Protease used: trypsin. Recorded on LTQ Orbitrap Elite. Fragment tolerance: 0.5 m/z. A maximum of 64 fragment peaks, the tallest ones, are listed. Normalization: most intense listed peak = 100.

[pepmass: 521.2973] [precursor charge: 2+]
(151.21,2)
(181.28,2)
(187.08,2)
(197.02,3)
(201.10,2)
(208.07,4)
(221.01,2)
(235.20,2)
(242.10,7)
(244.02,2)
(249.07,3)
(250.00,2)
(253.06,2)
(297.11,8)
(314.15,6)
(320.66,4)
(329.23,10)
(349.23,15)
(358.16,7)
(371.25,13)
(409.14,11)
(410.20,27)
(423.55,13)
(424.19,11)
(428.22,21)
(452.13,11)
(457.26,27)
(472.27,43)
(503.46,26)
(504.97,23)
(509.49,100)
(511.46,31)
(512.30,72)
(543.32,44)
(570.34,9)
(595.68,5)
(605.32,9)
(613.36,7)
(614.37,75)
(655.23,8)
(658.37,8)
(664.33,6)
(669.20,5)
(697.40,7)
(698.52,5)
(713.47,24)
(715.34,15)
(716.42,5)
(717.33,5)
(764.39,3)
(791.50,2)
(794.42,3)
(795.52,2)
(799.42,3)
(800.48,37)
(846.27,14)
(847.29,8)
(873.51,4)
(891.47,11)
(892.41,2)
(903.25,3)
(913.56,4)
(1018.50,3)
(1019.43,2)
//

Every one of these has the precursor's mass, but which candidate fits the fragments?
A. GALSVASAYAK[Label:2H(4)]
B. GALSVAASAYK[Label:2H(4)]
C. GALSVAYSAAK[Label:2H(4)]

B fits best. The counts of b and y ions that match are 11 for A, 14 for B and 11 for C.

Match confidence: high
Matched peaks:
614.37  y6+
512.30  parent-H2O++
543.32  y5+
472.27  y4+
800.48  y8+
410.20  b5-H2O+
457.26  y9++
713.47  y7+
428.22  b5+
891.47  b10+
329.23  b4+
570.34  b7+
297.11  y2-NH3+
242.10  b3+
314.15  y2+
873.51  b10-H2O+
913.56  y9+
892.41  b10+ isotope
151.21  y1+